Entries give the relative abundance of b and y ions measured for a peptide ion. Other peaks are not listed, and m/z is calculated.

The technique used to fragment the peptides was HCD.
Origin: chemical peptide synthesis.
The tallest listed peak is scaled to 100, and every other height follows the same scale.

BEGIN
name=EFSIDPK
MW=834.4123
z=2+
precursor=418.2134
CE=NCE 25
mz  height  label
147.1128  5  y1+
244.1656  100  y2+
277.1183  4  b2+
280.1579  5  y5++
359.1925  26  y3+
472.2766  8  y4+
559.3086  45  y5+
706.3770  3  y6+
END

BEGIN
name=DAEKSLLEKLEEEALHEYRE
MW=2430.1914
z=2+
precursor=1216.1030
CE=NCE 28
mz  height  label
187.0713  8  b2+
316.1139  13  b3+
444.2089  12  b4+
467.2249  56  y3+
531.2409  21  b5+
596.2675  38  y4+
644.3250  25  b6+
733.3264  62  y5+
757.4091  31  b7+
846.4105  33  y6+
886.4517  40  b8+
917.4476  43  y7+
994.5022  28  y16++
1014.5466  36  b9+
1046.4901  35  y8+
1058.5497  55  y17++
1123.0709  17  y18++
1127.6306  31  b10+
1142.5764  55  b19++
1158.5895  100  y19++
1175.5327  38  y9+
1256.6732  21  b11+
1304.5753  31  y10+
1385.7158  10  b12+
1417.6594  20  y11+
END

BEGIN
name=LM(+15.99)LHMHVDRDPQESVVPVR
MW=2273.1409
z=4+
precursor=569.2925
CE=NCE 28
mz  height  label
175.1190  10  y1+
186.1237  12  y3++
235.6579  3  y4++
261.1267  10  b2+
371.2401  100  y3+
390.1882  8  b6++
422.2024  3  b10+++
470.3085  40  y4+
497.2359  17  b8++
505.7851  6  y9++
511.2697  3  b4+
540.2537  27  b13+++
544.9532  9  y14+++
569.3770  53  y5+
588.6334  4  y15+++
632.7999  8  b10++
634.3197  22  y16+++
635.3099  3  b16+++
641.3491  9  y11++
656.4090  25  y6+
672.0144  62  y17+++
698.8626  18  y12++
721.0262  54  y18+++
745.3556  10  b12++
748.3968  28  y13++
785.4516  15  y7+
809.8769  13  b13++
816.9263  19  y14++
853.3929  30  b14++
882.4465  14  y15++
902.9271  16  b15++
952.4613  3  b16++
1010.5629  8  y9+
END

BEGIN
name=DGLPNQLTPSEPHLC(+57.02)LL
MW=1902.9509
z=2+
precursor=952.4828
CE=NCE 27
mz  height  label
245.1860  1  y2+
286.1397  6  b3+
383.1925  1  b4+
405.2166  4  y3+
497.2354  3  b5+
625.2940  10  b6+
655.3596  2  y5+
738.3781  14  b7+
752.4124  38  y6+
809.9165  100  y14++
839.4258  15  b8+
866.4586  5  y15++
881.4550  4  y7+
886.9354  3  b16++
936.4785  1  b9+
968.4870  4  y8+
1065.5398  97  y9+
1152.5531  1  b11+
1166.5874  44  y10+
1279.6715  12  y11+
1407.7301  2  y12+
END

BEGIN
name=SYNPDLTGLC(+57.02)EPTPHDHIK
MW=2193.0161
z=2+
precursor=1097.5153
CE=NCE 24
mz  height  label
365.1456  6  b3+
397.2558  5  y3+
577.2253  7  b5+
690.3093  9  b6+
746.3944  28  y6+
791.3570  6  b7+
809.4063  16  y14++
915.4462  100  y16++
944.4948  19  y8+
967.9205  8  b17++
972.4677  35  y17++
1024.4625  11  b18++
1053.9993  6  y18++
1073.5375  9  y9+
1233.5681  22  y10+
1250.5358  6  b11+
1346.6521  6  y11+
1403.6736  23  y12+
1448.6362  6  b13+
1504.7213  16  y13+
1617.8053  8  y14+
1829.8850  6  y16+
END

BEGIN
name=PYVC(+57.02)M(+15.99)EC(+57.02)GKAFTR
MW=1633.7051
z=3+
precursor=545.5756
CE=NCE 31
mz  height  label
175.1190  10  y1+
261.1234  63  b2+
276.1666  7  y2+
311.6872  2  y5++
340.1979  3  y6++
360.1918  11  b3+
420.2133  12  y7++
423.2350  15  y3+
484.7346  4  y8++
494.2722  35  y4+
520.2224  5  b4+
558.2523  15  y9++
622.3671  6  y5+
638.2676  82  y10++
667.2578  2  b5+
679.3886  18  y6+
687.8018  100  y11++
769.3334  60  y12++
796.3004  4  b6+
839.4193  13  y7+
968.4619  11  y8+
1013.3525  1  b8+
1115.4972  6  y9+
1275.5278  3  y10+
END

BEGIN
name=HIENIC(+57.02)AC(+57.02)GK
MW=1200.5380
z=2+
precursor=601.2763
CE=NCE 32
mz  height  label
147.1128  10  y1+
204.1343  30  y2+
251.1503  93  b2+
304.1635  3  b5++
364.1649  45  y3+
380.1928  8  b3+
384.1789  3  b6++
419.6974  2  b7++
435.2020  28  y4+
494.2358  13  b4+
532.7468  1  y9++
595.2327  39  y5+
607.3198  20  b5+
708.3168  13  y6+
767.3505  9  b6+
822.3597  21  y7+
838.3876  12  b7+
951.4023  100  y8+
998.4183  5  b8+
1055.4397  4  b9+
1064.4863  38  y9+
END

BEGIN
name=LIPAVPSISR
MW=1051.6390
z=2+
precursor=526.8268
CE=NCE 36
mz  height  label
175.1190  4  y1+
227.1754  4  b2+
280.1635  8  y5++
329.6978  2  y6++
413.7427  7  y8++
462.2671  4  y4+
559.3198  100  y5+
658.3882  19  y6+
729.4254  17  y7+
826.4781  40  y8+
END

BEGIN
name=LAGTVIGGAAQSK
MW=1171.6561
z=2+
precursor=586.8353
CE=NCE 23
mz  height  label
147.1128  3  y1+
185.1284  17  b2+
234.1448  6  y2+
242.1499  7  b3+
343.1976  18  b4+
362.2034  4  y3+
433.2405  6  y4+
442.2660  35  b5+
494.7747  8  y11++
504.2776  4  y5+
530.2933  5  y12++
555.3501  19  b6+
561.2991  18  y6+
612.3715  3  b7+
618.3206  89  y7+
731.4046  100  y8+
740.4301  1  b9+
811.4672  1  b10+
830.4730  37  y9+
931.5208  6  y10+
939.5258  3  b11+
988.5422  32  y11+
1059.5793  6  y12+
END

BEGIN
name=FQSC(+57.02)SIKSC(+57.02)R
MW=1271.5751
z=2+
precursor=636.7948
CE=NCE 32
mz  height  label
175.1190  4  y1+
276.1343  38  b2+
335.1496  4  y2+
363.1663  8  b3+
375.7000  1  y6++
422.1816  24  y3+
455.7153  7  y7++
499.2313  29  y8++
550.2766  28  y4+
563.2606  15  y9++
663.3607  12  y5+
750.3927  24  y6+
910.4233  23  y7+
938.4400  1  b8+
997.4554  100  y8+
1125.5139  3  y9+
END

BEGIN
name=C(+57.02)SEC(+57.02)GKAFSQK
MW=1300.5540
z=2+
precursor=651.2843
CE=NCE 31
mz  height  label
147.1128  68  y1+
248.0699  25  b2+
362.2034  45  y3+
377.1125  69  b3+
509.2718  25  y4+
537.1432  18  b4+
571.2690  28  y10++
580.3090  58  y5+
765.4254  54  y7+
793.2968  17  b7+
925.4560  100  y8+
940.3652  22  b8+
1027.3972  26  b9+
1054.4987  46  y9+
END

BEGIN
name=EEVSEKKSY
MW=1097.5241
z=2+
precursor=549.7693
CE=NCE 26
mz  height  label
182.0812  38  y1+
259.0925  73  b2+
269.1132  44  y2+
358.1609  24  b3+
371.1925  10  y6++
397.2082  12  y3+
420.7267  67  y7++
459.2324  35  b8++
485.2480  33  y8++
525.3031  25  y4+
574.2355  8  b5+
654.3457  13  y5+
741.3777  100  y6+
830.4254  28  b7+
840.4462  71  y7+
END

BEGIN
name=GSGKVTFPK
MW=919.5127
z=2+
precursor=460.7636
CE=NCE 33
mz  height  label
145.0608  5  b2+
147.1128  43  y1+
244.1656  100  y2+
330.1772  9  b4+
360.2262  5  y6++
388.7369  10  y7++
391.2340  13  y3+
429.2456  14  b5+
432.2529  16  y8++
492.2816  16  y4+
530.2933  12  b6+
591.3501  24  y5+
677.3617  30  b7+
719.4450  6  y6+
774.4145  4  b8+
776.4665  10  y7+
END

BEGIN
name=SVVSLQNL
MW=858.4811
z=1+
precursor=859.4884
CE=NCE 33
mz  height  label
132.1019  11  y1+
187.1077  100  b2+
246.1448  25  y2+
286.1761  56  b3+
373.2082  52  b4+
374.2034  39  y3+
486.2922  16  b5+
487.2875  9  y4+
END